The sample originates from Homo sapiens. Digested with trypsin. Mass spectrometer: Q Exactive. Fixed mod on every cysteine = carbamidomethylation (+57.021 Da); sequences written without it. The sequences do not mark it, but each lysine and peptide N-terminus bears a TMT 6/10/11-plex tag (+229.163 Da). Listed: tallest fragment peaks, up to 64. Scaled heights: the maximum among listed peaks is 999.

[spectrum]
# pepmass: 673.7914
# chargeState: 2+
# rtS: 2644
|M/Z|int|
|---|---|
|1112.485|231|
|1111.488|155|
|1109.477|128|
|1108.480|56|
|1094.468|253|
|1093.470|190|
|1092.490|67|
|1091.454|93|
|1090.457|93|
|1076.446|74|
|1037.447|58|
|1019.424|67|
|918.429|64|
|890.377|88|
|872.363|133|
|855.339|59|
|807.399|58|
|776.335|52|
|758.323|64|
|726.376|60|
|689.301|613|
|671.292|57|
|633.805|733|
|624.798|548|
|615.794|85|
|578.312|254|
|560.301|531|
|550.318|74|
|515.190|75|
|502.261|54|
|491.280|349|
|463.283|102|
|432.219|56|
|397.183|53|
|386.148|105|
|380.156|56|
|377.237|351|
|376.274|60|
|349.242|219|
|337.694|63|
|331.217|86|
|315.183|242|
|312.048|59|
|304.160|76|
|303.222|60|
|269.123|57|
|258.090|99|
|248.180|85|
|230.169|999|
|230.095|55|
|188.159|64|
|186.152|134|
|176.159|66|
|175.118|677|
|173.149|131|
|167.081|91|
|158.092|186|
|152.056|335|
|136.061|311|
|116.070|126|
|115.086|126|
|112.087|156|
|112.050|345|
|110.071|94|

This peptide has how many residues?
Peptide length = 8 residues.

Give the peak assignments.
y1 +R 175.118 | y2 +E 304.160 | y3 +Q 432.219 | y5 +PC 689.301 | b1 +F 377.237 | b2 +N 491.280 | y1-NH3 158.092 | y5-H2O 671.292 | y6-H3PO4 758.323 | y7-H3PO4 872.363 | b3-H3PO4 560.301 | a1 349.242 | a2 463.283 | precursor-H3PO4++ 624.798 | PCQ internal 386.148 | PCQE internal 515.190 | imm R-NH3 112.087 | whole tag 230.169

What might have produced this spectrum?
- FNS(+79.97)PCQER (99%)